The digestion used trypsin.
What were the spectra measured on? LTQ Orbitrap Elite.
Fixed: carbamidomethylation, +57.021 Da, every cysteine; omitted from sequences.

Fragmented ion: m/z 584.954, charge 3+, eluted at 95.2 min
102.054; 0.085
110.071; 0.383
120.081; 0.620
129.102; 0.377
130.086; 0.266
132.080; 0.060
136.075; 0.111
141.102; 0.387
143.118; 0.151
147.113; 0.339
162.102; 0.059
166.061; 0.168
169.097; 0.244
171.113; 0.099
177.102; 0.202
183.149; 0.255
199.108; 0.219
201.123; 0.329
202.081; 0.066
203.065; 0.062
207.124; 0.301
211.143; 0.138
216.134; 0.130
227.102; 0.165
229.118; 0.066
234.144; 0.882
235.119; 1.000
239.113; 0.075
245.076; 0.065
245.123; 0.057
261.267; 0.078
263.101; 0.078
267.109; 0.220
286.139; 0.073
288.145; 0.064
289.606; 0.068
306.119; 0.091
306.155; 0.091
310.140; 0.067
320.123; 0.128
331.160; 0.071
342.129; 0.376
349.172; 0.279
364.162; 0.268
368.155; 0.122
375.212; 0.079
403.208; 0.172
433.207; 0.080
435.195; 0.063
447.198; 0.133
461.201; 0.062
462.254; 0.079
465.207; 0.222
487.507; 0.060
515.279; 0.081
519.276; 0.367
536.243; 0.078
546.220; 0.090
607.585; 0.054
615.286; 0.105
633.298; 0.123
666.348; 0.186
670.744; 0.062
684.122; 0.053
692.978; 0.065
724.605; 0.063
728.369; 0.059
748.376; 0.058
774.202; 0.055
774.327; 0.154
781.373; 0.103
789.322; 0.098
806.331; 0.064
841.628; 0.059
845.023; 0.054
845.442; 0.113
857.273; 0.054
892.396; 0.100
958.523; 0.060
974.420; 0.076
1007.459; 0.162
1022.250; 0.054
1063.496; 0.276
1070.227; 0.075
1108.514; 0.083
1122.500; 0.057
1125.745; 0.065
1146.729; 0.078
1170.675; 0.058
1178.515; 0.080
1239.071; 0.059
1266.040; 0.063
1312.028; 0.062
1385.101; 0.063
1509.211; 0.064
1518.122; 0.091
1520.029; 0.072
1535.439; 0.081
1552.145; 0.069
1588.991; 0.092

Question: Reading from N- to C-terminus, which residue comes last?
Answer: Lysine [K].

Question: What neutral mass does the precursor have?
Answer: A neutral mass of 1751.840 Da follows from (m/z − 1.00728) × 3.

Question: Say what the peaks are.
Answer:
147.113 y1 +K
234.144 y2 +S
349.172 y3 +D
462.254 y4 +L
519.276 y5 +G
666.348 y6 +F
781.373 y7 +D
1007.459 y9 +PE
1108.514 y10 +T
211.143 b2 +LP
129.102 y1-H2O
130.086 y1-NH3
216.134 y2-H2O
331.160 y3-H2O
892.396 y8-H2O
447.198 y8-NH3++
728.369 b7-H2O
183.149 a2
286.139 GLD internal
306.155 APH internal
320.123 DFG internal
342.129 PED internal
364.162 PHE internal
368.155 HET internal
403.208 PAPH internal
433.207 DFGL internal
435.195 APHE internal
465.207 PHET internal
546.220 PEDFG internal
633.298 PAPHET internal
102.054 E immonium
110.071 H immonium
120.081 F immonium

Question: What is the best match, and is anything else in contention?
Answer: LPAPHETPEDFGLDSK
Chance of being right: 0.99

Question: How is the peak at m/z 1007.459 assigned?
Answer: mz=1007.459; ion=y9; description=the last 9 residues (PEDFGLDSK), charge 1+

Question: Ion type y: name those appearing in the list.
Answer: y1, y2, y3, y4, y5, y6, y7, y9 and y10.